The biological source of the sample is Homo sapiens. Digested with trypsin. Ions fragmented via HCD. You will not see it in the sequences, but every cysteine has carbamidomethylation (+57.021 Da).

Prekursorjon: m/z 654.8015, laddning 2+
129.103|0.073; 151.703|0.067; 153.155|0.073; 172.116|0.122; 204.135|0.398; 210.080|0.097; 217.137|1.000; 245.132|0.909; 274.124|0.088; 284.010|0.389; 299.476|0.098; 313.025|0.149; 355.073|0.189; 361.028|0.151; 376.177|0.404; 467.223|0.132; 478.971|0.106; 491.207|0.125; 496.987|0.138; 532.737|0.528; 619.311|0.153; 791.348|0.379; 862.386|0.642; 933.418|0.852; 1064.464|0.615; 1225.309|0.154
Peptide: MLMAAGDKDGDGK
Conf.: 99%
Other candidates: none close
Calculated monoisotopic mass: 1307.5850 Da
Explained intensity: 78%
Protein's organism: Homo sapiens
Measured neutral mass: 1307.588 Da
Order not fixed by the main ion series: M1-L2, G6-D7, G10-D11, G12-K13
Peak assignments:
| m/z | ion |
|---|---|
| 204.135 | y2 |
| 491.207 | y5 |
| 619.311 | y6 |
| 791.348 | y8 |
| 862.386 | y9 |
| 467.223 | y10 2+ |
| 1064.464 | y11 |
| 532.737 | y11 2+ |
| 245.132 | b2 |
| 376.177 | b3 |
| 933.418 | b9 |
| 129.103 | y1-H2O |
| 217.137 | a2 |
| 274.124 | MAA internal |